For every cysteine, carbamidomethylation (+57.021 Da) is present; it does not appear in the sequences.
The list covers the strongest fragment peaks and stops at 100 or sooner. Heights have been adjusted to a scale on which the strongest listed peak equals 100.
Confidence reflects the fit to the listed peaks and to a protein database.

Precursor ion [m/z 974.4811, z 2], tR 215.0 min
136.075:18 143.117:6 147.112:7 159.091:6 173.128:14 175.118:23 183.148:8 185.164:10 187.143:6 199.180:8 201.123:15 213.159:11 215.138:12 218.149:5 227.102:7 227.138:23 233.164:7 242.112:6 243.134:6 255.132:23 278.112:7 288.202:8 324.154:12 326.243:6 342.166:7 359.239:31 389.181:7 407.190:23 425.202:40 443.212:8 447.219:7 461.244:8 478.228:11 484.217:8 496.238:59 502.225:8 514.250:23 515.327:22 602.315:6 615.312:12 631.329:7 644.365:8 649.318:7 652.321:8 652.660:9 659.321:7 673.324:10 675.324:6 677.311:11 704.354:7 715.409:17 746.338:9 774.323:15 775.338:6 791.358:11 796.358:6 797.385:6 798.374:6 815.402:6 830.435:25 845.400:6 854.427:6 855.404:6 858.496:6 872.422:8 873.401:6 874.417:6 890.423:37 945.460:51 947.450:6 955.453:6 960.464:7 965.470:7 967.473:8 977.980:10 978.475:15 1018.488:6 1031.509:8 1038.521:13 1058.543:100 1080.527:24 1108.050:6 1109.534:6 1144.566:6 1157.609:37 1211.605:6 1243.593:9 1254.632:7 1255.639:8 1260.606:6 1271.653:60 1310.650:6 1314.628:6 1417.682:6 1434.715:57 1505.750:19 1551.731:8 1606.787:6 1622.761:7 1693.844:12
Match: [Formyl]-EIATAYNVLDDAEGVALR (confidence 0.35); something else (confidence 0.65)
Measured neutral mass: 1946.948 Da
What each peak is: 136.075: Imm-Y; 175.118: y1; 185.164: int VL-CO; 213.159: int VL; 243.134: a2; 278.112: int YN; 288.202: y2; 324.154: b3-H2O; 342.166: b3; 359.239: y3; 407.190: int ATAY; 425.202: b4-H2O; 443.212: b4; 496.238: b5-H2O; 514.250: b5; 515.327: y5; 644.365: y6; 649.318: a6; 677.311: b6; 715.409: y7; 774.323: b7-NH3; 791.358: b7; 830.435: y8; 873.401: b8-NH3; 890.423: b8; 945.460: y9; 965.470: precursor-H2O^2+; 1058.543: y10; 1157.609: y11; 1254.632: y12-NH3; 1255.639: y12-NH3 isotope; 1271.653: y12; 1417.682: y13-NH3; 1434.715: y13; 1505.750: y14; 1606.787: y15

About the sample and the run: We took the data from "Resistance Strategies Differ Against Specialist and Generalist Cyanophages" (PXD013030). Recorded for this sample: organism: Synechococcus; treatment: cyanophage infection. Proteolytic enzyme: trypsin. Fragment spectra were generated by HCD and measured on Q Exactive.